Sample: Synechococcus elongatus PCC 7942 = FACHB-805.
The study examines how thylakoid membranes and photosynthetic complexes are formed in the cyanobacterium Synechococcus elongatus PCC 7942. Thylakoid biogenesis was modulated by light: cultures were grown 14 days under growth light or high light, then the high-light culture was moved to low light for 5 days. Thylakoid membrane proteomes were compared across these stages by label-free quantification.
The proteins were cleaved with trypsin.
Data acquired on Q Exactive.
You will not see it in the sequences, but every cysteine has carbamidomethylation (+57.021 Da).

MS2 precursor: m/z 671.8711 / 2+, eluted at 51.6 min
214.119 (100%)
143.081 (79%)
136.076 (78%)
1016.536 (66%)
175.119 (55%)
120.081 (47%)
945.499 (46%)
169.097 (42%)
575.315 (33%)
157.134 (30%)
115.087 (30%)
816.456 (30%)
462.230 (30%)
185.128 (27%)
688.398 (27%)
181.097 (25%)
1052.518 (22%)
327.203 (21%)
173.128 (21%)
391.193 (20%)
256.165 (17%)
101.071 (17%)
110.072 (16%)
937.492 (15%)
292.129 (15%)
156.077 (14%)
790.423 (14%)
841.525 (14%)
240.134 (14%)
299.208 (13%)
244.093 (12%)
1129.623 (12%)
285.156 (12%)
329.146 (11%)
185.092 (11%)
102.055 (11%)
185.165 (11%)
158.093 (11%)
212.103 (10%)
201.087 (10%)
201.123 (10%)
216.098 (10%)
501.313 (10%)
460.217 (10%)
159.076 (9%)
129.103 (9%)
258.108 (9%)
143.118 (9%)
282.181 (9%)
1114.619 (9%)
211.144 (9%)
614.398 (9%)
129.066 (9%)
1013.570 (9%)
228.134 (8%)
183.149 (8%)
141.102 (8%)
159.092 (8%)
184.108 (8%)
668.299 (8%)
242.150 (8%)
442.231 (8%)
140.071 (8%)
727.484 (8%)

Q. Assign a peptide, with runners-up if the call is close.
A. AAALAEQLLASER (confidence 99%)

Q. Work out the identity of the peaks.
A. Q immonium 101.071 | E immonium 102.055 | a(2)+ 115.087 | b(2)+ 143.081 | int(AL-CO) 157.134 | y(1)-NH3+ 158.093 | int(AS) 159.076 | y(1)+ 175.119 | int(AL) 185.128 | int(AE) 201.087 | b(3)+ 214.119 | int(QL) 242.150 | int(AAL) 256.165 | int(EQ) 258.108 | a(4)+ 299.208 | b(4)+ 327.203 | int(AEQ) 329.146 | y(3)+ 391.193 | int(LAEQ) 442.231 | y(4)+ 462.230 | y(5)+ 575.315 | y(6)+ 688.398 | y(7)+ 816.456 | y(8)+ 945.499 | y(9)+ 1016.536 | y(10)+ 1129.623

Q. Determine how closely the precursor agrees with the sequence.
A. With a calculated m/z of 671.8699, the error comes to +1.8 ppm.

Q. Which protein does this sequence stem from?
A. Plastid lipid-associated protein/fibrillin conserved domain-containing protein (Synpcc7942_0341, Q31RE6), residues 16 to 28.